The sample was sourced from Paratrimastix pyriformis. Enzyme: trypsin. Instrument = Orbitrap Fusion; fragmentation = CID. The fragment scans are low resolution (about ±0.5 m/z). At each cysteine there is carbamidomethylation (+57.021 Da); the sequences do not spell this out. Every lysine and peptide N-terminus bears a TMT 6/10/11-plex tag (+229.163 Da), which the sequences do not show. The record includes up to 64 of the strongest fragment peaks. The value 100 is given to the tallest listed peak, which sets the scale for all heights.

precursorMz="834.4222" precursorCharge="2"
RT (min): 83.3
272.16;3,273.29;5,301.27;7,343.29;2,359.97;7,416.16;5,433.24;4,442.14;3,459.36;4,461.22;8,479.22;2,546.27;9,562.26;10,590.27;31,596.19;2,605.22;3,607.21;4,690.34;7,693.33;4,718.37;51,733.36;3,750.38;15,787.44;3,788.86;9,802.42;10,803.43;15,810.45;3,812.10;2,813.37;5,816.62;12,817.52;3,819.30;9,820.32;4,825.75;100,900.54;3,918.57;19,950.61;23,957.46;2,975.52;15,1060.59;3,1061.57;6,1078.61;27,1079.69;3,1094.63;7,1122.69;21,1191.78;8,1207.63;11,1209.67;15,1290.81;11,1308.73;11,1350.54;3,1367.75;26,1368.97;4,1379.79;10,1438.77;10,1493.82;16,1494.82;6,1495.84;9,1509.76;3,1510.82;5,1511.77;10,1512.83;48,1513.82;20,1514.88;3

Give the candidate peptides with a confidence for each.
ACEQLSGFSVANR
Probability correct: 0.99
Other contenders: -

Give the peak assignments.
* 459.36 = y4
* 546.27 = y5
* 693.33 = y6
* 750.38 = y7
* 950.61 = y9
* 1078.61 = y10
* 1207.63 = y11
* 1367.75 = y12
* 301.27 = b1
* 461.22 = b2
* 590.27 = b3
* 718.37 = b4
* 918.57 = b6
* 975.52 = b7
* 1122.69 = b8
* 1209.67 = b9
* 1308.73 = b10
* 1379.79 = b11
* 1493.82 = b12
* 272.16 = y2-NH3
* 343.29 = y3-NH3
* 733.36 = y7-NH3
* 1060.59 = y10-H2O
* 1061.57 = y10-NH3
* 813.37 = b5-H2O
* 900.54 = b6-H2O
* 957.46 = b7-H2O
* 1191.78 = b9-H2O
* 1290.81 = b10-H2O
* 273.29 = a1
* 433.24 = a2
* 562.26 = a3
* 690.34 = a4
* 803.43 = a5
* 1094.63 = a8
* 825.75 = prec-H2O^2
* 1079.69 = y10 M+1
* 1494.82 = b12 M+1

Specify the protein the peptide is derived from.
Splicing factor 3B subunit 6 (PAPYR_1907, A0ABQ8UTM9), residues 71 to 83.

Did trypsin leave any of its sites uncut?
Zero missed sites.